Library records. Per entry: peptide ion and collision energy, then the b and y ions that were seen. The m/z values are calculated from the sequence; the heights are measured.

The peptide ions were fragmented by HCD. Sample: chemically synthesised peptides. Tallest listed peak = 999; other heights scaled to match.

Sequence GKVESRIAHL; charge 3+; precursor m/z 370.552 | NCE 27
132.102 110 y1
186.124 170 b2
269.161 90 y2
285.192 40 b3
340.198 20 y3
348.711 190 y6++
413.233 220 y7++
414.235 40 b4
421.248 40 b8++
462.767 999 y8++
489.778 210 b9++
526.814 20 y9++
657.368 50 b6
696.415 50 y6
825.458 60 y7
841.489 50 b8

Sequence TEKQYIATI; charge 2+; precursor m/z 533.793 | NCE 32
132.102 440 y1
231.098 180 b2
233.150 999 y2
304.187 60 y3
325.661 40 b5++
359.193 80 b3
382.203 30 b6++
417.721 20 b7++
468.245 40 b8++
487.251 180 b4
650.314 360 b5
763.398 220 b6
834.436 190 b7
836.488 100 y7
935.483 50 b8

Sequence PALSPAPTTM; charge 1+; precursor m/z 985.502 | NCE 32
169.097 320 b2
251.106 130 y2
282.181 240 b3
369.213 410 b4
449.206 999 y4
466.266 160 b5
520.244 120 y5
537.303 360 b6
617.296 679 y6
704.328 190 y7

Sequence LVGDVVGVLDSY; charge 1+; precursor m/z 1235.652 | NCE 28
182.081 20 y1
213.160 80 b2
269.113 50 y2
270.181 130 b3
384.140 80 y3
385.208 490 b4
484.277 889 b5
497.224 120 y4
583.345 500 b6
596.293 40 y5
640.366 999 b7
653.314 250 y6
739.435 769 b8
752.383 330 y7
851.451 40 y8
852.519 240 b9
967.546 210 b10
1023.499 40 y10
1054.578 100 b11

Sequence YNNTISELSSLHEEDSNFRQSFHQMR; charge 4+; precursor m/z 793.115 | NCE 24
175.119 14 y1
278.114 422 b2
392.156 84 b3
493.204 141 b4
606.288 56 b5
649.955 42 y15+++
716.661 42 y17+++
719.344 127 y11++
745.671 127 y18+++
746.342 70 b19+++
776.857 14 y12++
783.366 155 y19+++
826.380 113 y20+++
841.379 28 y13++
855.391 999 y21+++
893.086 520 y22+++
905.900 70 y14++
926.768 281 y23+++
964.782 464 y24+++
974.429 113 y15++
1002.797 127 y25+++
1030.971 28 y16++
1074.487 42 y17++
1118.003 84 y18++
1119.009 56 b19++
1174.545 28 y19++
1239.067 28 y20++
1282.583 70 y21++

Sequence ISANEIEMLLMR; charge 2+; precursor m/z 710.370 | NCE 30
175.119 90 y1
201.123 190 b2
272.160 20 b3
306.159 140 y2
386.203 60 b4
419.243 200 y3
515.246 140 b5
532.328 170 y4
610.312 20 y10++
628.330 20 b6
663.368 320 y5
792.411 999 y6
888.413 20 b8
905.495 699 y7
1001.497 20 b9
1034.537 330 y8
1148.580 340 y9
1219.617 300 y10
1306.649 320 y11

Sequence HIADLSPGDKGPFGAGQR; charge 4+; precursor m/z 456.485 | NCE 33
175.119 190 y1
251.150 440 b2
303.178 20 y2
319.169 20 b6++
322.187 70 b3
360.199 200 y3
366.693 20 y7++
396.206 380 b8++
396.872 90 b12+++
431.236 100 y4
437.214 999 b4
459.251 200 y9++
488.258 480 y5
516.765 80 y10++
545.275 340 y11++
546.278 70 b11++
550.298 649 b5
593.802 679 y12++
594.804 150 b12++
635.326 190 y6
637.330 130 b6
732.379 490 y7
734.383 30 b7
789.400 899 y8
791.405 70 b8
917.495 80 y9
1089.544 70 y11

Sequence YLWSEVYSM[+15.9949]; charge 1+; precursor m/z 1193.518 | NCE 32
166.053 430 y1
253.085 999 y2
277.155 500 b2
416.149 579 y3
463.234 410 b3
515.217 180 y4
550.266 350 b4
679.309 320 b5
778.377 310 b6
941.440 80 b7